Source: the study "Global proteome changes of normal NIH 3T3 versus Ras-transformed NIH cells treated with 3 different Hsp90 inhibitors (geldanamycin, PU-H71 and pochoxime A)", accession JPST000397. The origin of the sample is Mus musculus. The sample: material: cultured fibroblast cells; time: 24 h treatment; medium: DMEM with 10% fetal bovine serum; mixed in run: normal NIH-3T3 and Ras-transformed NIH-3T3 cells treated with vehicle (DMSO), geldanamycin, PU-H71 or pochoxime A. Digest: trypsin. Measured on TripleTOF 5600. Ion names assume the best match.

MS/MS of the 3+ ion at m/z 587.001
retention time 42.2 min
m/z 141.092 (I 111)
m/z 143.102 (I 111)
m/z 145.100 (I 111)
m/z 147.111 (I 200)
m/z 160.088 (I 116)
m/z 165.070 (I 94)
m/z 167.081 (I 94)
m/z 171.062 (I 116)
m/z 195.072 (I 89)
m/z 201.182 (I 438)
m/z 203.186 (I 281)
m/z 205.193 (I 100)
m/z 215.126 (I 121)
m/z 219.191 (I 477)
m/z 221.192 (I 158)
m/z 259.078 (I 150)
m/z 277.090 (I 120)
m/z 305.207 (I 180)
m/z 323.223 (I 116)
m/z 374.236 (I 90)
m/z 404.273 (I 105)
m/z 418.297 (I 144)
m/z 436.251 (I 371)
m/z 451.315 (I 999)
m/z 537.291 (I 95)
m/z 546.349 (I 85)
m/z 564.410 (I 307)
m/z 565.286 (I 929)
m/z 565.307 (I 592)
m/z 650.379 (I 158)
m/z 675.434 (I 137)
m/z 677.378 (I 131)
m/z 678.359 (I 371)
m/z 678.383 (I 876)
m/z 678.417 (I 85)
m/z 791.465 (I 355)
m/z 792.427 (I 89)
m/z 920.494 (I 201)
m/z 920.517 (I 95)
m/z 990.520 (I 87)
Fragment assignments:
m/z 451.315: y1
m/z 564.410: y2
m/z 436.251: b1
m/z 565.286: b2
m/z 678.383: b3
m/z 791.465: b4
m/z 920.517: b5
m/z 675.434: y3-NH3
m/z 537.291: a2
m/z 650.379: a3
Best hit: (itraq8)-MEILEM(ox)QLK(itraq8) [99%]
Modified residues: an iTRAQ 8-plex tag on the N-terminus, oxidation on M6 and an iTRAQ 8-plex tag on K9
Chemical formula: C63[13C]14H135N17[15N]2O22S2
Matched intensity: 46%
Cleavages seen: 7 of 8
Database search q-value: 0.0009
From protein: Tropomyosin alpha-4 chain (Tpm4, Q6IRU2)
Position in protein: 105-113
Organism: Mus musculus
Measured neutral mass: 1757.981 Da